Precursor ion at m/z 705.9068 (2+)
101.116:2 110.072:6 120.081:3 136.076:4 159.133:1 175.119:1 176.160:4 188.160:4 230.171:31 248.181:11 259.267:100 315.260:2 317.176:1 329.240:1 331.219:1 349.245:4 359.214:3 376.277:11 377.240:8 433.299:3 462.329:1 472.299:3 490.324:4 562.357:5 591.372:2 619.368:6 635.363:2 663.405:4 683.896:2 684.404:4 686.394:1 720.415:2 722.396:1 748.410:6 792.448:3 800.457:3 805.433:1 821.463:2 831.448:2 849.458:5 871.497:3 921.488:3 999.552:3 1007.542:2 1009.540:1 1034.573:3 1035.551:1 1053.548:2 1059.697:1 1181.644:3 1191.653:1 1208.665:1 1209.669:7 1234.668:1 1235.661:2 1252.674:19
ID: (tmt)-FLEETWK(tmt) [confident]
Molecular formula: C62[13C]8H105N11[15N]2O17; Theoretical neutral mass: 1409.7960 Da; Mass error: +2.1 ppm; Bond coverage: 6 of 6; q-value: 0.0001; Protein: Valine--tRNA ligase (valS, Q05873); Position in protein: 116-122; Neutral mass: 1409.799 Da
Peak labels:
101.116 2 ?
110.072 6 ?
120.081 3 immonium F
136.076 4 ?
159.133 1 ?
175.119 1 ?
176.160 4 ?
188.160 4 ?
230.171 31 tag ion
248.181 11 ?
259.267 100 ?
315.260 2 ?
317.176 1 ?
329.240 1 ?
331.219 1 ?
349.245 4 a1
359.214 3 ?
376.277 11 y1
377.240 8 b1
433.299 3 ?
462.329 1 a2
472.299 3 ?
490.324 4 b2
562.357 5 y2
591.372 2 a3
619.368 6 b3
635.363 2 ?
663.405 4 y3
683.896 2 ?
684.404 4 ?
686.394 1 ?
720.415 2 a4
722.396 1 ?
748.410 6 b4
792.448 3 y4
800.457 3 ?
805.433 1 ?
821.463 2 a5
831.448 2 b5-H2O
849.458 5 b5
871.497 3 ?
921.488 3 y5
999.552 3 ?
1007.542 2 ?
1009.540 1 ?
1034.573 3 y6
1035.551 1 ?
1053.548 2 ?
1059.697 1 ?
1181.644 3 ?
1191.653 1 ?
1208.665 1 ?
1209.669 7 ?
1234.668 1 ?
1235.661 2 ?
1252.674 19 ?

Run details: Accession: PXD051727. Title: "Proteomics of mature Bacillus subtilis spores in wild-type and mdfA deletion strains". The sample derives from Bacillus subtilis PY79. The enzyme used for digestion was trypsin. Acquired on Orbitrap Fusion.